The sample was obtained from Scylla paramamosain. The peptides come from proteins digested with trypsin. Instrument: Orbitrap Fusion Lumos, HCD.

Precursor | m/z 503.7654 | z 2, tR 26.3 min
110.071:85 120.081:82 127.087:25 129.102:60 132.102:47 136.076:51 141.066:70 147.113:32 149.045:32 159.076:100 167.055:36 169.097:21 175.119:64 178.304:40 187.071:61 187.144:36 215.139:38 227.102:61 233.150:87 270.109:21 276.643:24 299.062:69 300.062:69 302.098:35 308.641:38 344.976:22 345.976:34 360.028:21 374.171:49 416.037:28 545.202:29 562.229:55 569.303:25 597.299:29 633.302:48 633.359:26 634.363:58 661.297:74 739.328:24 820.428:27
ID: KGDM(+15.99)NVITL
Confidence: confident
Mods: oxidation on M4
Elemental formula: C42H75N11O15S
Calculated monoisotopic mass: 1005.5165 Da
Precursor error: -0.2 ppm
Bond coverage: 4 of 8
Source protein: 3-hydroxyanthranilate 3,4-dioxygenase (O3P69_000877, A0AAW0UV65)
Protein positions: 90-98
Species: Scylla paramamosain
Measured neutral mass: 1005.516 Da
Termini: one end was not made by the enzyme
Peak annotations: 132.102 = y1; 169.097 = b2-NH3; 215.139 = y2-H2O; 233.150 = y2; 545.202 = b5-NH3; 562.229 = b5; 597.299 = b6-CH4SO; 633.302 = a6; 661.297 = b6